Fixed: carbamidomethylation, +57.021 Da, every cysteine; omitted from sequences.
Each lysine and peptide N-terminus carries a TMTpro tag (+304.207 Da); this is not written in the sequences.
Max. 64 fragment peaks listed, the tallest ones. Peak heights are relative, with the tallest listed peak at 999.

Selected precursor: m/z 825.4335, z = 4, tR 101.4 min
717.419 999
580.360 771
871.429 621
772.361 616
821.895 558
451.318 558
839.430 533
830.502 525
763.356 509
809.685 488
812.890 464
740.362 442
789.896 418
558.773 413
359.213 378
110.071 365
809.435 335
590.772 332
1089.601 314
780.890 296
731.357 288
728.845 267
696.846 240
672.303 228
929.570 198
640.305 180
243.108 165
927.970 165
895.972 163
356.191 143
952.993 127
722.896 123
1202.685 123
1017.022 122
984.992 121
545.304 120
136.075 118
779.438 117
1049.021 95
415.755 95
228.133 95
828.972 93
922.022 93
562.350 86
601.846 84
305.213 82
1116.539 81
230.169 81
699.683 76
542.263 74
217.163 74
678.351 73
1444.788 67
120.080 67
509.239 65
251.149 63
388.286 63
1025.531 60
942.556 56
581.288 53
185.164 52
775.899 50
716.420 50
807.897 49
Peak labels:
m/z 451.318: y1
m/z 580.360: y2
m/z 717.419: y3
m/z 359.213: y3²⁺
m/z 830.502: y4
m/z 415.755: y4²⁺
m/z 929.570: y5
m/z 1089.601: y6
m/z 545.304: y6²⁺
m/z 1202.685: y7
m/z 601.846: y7²⁺
m/z 1444.788: y9
m/z 722.896: y9²⁺
m/z 779.438: y10²⁺
m/z 828.972: y11²⁺
m/z 922.022: y13²⁺
m/z 590.772: b7²⁺
m/z 672.303: b8²⁺
m/z 728.845: b9²⁺
m/z 772.361: b10²⁺
m/z 821.895: b11²⁺
m/z 871.429: b12²⁺
m/z 927.970: b13²⁺
m/z 984.992: b14²⁺
m/z 1049.021: b15²⁺
m/z 562.350: y2-H2O
m/z 1116.539: b7-CH4SO
m/z 763.356: b10-H2O²⁺
m/z 812.890: b11-H2O²⁺
m/z 809.435: precursor-CH4SO⁴⁺
m/z 228.133: internal-LN
m/z 243.108: internal-NQ
m/z 251.149: internal-LH
m/z 356.191: internal-LNQ
m/z 110.071: immonium H
m/z 136.075: immonium Y
m/z 305.213: whole tag
m/z 809.685: precursor-CH4SO⁴⁺ iso1
Leading candidate: RM(ox)PCAEDYLSVVLNQLCVLHEK
How sure: 0.99
Mods: oxidation on M2
Elemental formula: C131[13C]14H238N34[15N]4O42S3
Theoretical neutral mass: 3297.7169 Da
Precursor mass error: -3.6 ppm
Protein: Albumin (ALB, P02768)
Organism: Homo sapiens
Observed mass: 3297.705 Da

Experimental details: Source species: Homo sapiens. The protease used was trypsin. Acquired on Orbitrap Exploris 480 with HCD.